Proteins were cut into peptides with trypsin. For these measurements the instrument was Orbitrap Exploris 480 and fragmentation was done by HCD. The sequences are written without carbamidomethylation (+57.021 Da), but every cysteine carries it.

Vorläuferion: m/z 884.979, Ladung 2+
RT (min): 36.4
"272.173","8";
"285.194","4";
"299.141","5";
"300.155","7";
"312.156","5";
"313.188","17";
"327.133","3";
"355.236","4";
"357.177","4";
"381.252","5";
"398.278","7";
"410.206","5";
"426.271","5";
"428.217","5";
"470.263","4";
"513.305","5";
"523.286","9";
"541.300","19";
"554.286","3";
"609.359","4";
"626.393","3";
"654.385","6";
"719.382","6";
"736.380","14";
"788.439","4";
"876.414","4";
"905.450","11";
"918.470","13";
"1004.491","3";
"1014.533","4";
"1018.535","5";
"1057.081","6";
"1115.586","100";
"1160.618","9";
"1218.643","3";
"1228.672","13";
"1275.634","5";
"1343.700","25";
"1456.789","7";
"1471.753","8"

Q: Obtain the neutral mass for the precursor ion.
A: The neutral mass is 1767.943 Da, from (m/z − 1.00728) × 2.

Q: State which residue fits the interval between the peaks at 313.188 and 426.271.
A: The step is 113.083; leucine or isoleucine (L/I) has residue mass 113.084 and matches it.

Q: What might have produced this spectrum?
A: AGLALDLPLGEAQFTPR
Chance of being right: 90%

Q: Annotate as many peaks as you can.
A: y2 = 272.173; a4 = 285.194; b4 = 313.188; internal GLAL = 355.236; internal LPLG = 381.252; a5 = 398.278; b5 = 426.271; a6 = 513.305; b6-H2O = 523.286; b6 = 541.300; a7 = 626.393; b7 = 654.385; y6 = 719.382; y8 = 905.450; y9 = 1018.535; y10 = 1115.586; y11 = 1228.672; y12 = 1343.700; y13 = 1456.789
Probably mixed in: EAVPVDLEPLGNDQFK (2+, m/z 885.95): b3 = 300.155; y8 = 918.470; y11 = 1275.634; y13 = 1471.753